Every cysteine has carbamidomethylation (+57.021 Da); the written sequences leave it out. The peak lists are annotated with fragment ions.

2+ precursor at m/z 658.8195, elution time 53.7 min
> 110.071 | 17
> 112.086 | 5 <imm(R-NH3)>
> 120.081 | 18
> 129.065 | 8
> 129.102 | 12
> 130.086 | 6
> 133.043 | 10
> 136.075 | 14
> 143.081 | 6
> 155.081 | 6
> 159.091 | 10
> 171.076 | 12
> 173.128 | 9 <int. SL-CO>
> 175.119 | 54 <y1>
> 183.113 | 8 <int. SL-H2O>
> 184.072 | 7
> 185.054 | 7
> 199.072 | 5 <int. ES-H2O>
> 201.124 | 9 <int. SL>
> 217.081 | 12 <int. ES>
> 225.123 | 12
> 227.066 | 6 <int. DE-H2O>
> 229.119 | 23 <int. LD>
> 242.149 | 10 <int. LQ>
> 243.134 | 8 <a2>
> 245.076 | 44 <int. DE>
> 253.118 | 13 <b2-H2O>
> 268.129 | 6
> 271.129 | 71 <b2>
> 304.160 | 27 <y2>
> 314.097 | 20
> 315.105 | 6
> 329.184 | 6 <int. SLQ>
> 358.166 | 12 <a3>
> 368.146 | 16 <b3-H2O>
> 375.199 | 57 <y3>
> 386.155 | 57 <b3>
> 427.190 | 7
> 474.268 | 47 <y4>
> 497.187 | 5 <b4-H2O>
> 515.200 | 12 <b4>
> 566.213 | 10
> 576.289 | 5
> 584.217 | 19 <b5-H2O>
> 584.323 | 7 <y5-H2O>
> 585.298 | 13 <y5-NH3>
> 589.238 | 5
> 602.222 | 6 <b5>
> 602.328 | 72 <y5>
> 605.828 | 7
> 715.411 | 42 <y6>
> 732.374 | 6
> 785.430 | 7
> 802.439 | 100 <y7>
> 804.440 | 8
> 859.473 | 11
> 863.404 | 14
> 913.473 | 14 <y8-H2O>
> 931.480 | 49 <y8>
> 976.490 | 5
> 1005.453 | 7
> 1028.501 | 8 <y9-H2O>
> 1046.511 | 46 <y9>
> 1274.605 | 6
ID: (+27.99)-ELDESLQVAER
Confidence: moderate, 80%
Observed mass: 1315.624 Da

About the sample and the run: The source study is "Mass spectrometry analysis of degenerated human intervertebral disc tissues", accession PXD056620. organism=Homo sapiens. Experimental condition: material: intervertebral disc; clinical group: degenerative disc disease. Proteins were cut into peptides with trypsin. Peptides were fragmented with HCD and the spectra were recorded on Q Exactive HF.